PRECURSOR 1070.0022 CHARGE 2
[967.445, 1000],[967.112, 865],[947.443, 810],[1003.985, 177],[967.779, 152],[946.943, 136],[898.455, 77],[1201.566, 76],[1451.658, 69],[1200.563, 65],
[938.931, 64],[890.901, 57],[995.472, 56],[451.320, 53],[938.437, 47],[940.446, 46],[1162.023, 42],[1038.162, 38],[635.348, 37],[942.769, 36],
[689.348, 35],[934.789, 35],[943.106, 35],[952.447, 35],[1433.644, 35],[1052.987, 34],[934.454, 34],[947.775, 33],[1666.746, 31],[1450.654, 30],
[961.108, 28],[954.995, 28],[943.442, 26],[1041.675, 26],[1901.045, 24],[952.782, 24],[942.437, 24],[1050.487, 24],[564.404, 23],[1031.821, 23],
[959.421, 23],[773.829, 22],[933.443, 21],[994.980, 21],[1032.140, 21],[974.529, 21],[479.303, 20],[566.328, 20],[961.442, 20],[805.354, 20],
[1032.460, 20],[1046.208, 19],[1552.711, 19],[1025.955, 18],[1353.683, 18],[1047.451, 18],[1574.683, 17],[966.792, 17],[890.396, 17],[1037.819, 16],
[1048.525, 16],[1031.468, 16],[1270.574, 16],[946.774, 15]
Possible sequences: {"[+304.2071]-FNS[+79.9663]PEIQSYTNNILD": "90%"}
Precursor error: +0.2 ppm
Share of listed intensity explained: 7%
Bonds covered: 4 of 14
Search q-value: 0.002
Species: Plasmodium falciparum
Precursor neutral mass: 2137.990 Da
Stretches of unproven order: F1-N2, S3-E5, I6-Q7, S8-Y9, T10-D15
Identified fragments:
[967.445, 1000] [?],[967.112, 865] [?],[947.443, 810] [?],[1003.985, 177] [?],[967.779, 152] [?],[946.943, 136] [?],[898.455, 77] [?],[1201.566, 76] [b7 iso1],[1451.658, 69] [?],[1200.563, 65] [b7],
[938.931, 64] [?],[890.901, 57] [?],[995.472, 56] [?],[451.320, 53] [?],[938.437, 47] [?],[940.446, 46] [?],[1162.023, 42] [?],[1038.162, 38] [?],[635.348, 37] [b3-H3PO4],[942.769, 36] [?],
[689.348, 35] [y6],[934.789, 35] [?],[943.106, 35] [?],[952.447, 35] [?],[1433.644, 35] [b9-NH3],[1052.987, 34] [?],[934.454, 34] [?],[947.775, 33] [?],[1666.746, 31] [?],[1450.654, 30] [b9],
[961.108, 28] [?],[954.995, 28] [?],[943.442, 26] [?],[1041.675, 26] [?],[1901.045, 24] [?],[952.782, 24] [?],[942.437, 24] [?],[1050.487, 24] [?],[564.404, 23] [?],[1031.821, 23] [?],
[959.421, 23] [b5],[773.829, 22] [?],[933.443, 21] [?],[994.980, 21] [?],[1032.140, 21] [?],[974.529, 21] [b6-H3PO4],[479.303, 20] [?],[566.328, 20] [b2],[961.442, 20] [?],[805.354, 20] [?],
[1032.460, 20] [?],[1046.208, 19] [?],[1552.711, 19] [?],[1025.955, 18] [?],[1353.683, 18] [?],[1047.451, 18] [?],[1574.683, 17] [?],[966.792, 17] [?],[890.396, 17] [?],[1037.819, 16] [?],
[1048.525, 16] [?],[1031.468, 16] [?],[1270.574, 16] [b8-NH3],[946.774, 15] [?]

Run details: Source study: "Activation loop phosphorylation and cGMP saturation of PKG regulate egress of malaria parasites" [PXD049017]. The sample was sourced from Plasmodium falciparum 3D7. Conditions of this sample: strain: 3D7; material: schizonts; treatment: compound 2 for 2 h then washout for 15 min; extract: phosphopeptides (SMOAC TiO2 and Fe-NTA), high pH reversed-phase fraction; tmt mix: PKG-GFP control, pkg T695A and pkg T695E lines (rapamycin treated), 3 biological x 2 technical replicates; fraction: 4. Digestion was done with trypsin. How were the spectra acquired? On Orbitrap Eclipse, using CID.